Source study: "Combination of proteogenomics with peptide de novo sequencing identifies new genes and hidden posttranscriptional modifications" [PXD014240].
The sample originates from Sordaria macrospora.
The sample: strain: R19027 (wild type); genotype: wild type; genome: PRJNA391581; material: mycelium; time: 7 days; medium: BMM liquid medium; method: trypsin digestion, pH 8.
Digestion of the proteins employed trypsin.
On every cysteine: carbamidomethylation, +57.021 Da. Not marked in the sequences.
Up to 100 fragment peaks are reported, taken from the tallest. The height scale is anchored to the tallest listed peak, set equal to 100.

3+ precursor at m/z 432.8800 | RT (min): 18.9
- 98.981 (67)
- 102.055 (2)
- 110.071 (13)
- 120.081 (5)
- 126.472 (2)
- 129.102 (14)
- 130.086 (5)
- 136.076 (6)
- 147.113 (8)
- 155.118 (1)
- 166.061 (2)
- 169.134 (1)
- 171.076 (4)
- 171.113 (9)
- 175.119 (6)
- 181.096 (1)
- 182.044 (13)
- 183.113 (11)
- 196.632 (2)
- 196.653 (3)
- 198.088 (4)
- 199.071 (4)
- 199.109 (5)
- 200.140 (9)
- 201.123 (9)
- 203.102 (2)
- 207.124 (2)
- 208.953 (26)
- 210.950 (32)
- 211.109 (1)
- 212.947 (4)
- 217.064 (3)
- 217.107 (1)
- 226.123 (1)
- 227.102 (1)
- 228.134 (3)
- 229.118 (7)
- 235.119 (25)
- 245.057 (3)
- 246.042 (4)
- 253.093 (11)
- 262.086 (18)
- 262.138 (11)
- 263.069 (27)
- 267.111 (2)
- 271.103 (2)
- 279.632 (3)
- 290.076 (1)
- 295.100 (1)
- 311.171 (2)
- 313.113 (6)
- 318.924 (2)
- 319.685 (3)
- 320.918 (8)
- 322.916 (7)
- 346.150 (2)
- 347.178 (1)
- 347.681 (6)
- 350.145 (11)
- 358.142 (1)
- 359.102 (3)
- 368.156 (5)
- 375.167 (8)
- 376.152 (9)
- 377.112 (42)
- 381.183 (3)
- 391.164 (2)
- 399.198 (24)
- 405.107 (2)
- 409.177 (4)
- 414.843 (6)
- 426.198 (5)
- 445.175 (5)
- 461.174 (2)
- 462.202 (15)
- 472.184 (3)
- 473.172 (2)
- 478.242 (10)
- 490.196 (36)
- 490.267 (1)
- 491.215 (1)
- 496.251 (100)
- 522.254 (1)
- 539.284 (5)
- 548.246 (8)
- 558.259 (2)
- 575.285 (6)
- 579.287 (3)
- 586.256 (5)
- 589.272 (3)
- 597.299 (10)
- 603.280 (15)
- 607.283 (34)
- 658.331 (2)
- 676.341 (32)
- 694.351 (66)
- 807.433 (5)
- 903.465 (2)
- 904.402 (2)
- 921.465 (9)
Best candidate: IDM[+15.9949]NLPTPHDK
Conf.: 0.99
Could also be: none in contention
Modified residues: oxidation on M3
Formula: C55H89N15O19S
Calculated monoisotopic mass: 1295.6180 Da
Cleavages seen: 9 of 10
Precursor neutral mass: 1295.618 Da
Order taken from the database: I1-D2
Peak assignments:
* 496.251 = y(4)
* 694.351 = y(6)
* 377.112 = internal DM[+15.9949]N
* 490.196 = b(4)
* 676.341 = y(6)-H2O
* 263.069 = internal DM[+15.9949]
* 235.119 = internal PH
* 399.198 = y(3)
* 262.086 = internal M[+15.9949]N
* 603.280 = b(5)
* 462.202 = a(4)
* 129.102 = y(1)-H2O
* 110.071 = imm. H
* 350.145 = internal PHD
* 262.138 = y(2)
* 253.093 = internal HD
* 597.299 = y(5)
* 478.242 = y(4)-H2O
* 171.113 = internal PT-CO
* 200.140 = internal NL-CO
* 201.123 = a(2)
* 376.152 = b(3)
* 375.167 = internal M[+15.9949]NL
* 147.113 = y(1)
* 548.246 = internal PTPHD
* 229.118 = b(2)
* 575.285 = a(5)
* 347.681 = y(6)^2
* 426.198 = b(4)-CH4SO
* 199.109 = internal PT
* 130.086 = y(1)-NH3
* 539.284 = b(5)-CH4SO
* 586.256 = b(5)-NH3
* 807.433 = y(7)
* 579.287 = y(5)-H2O
* 228.134 = internal NL
* 381.183 = y(3)-H2O
* 472.184 = b(4)-H2O
* 903.465 = y(8)-H2O
* 473.172 = b(4)-NH3
* 207.124 = internal PH-CO
* 181.096 = internal PT-H2O
* 211.109 = b(2)-H2O
* 358.142 = b(3)-H2O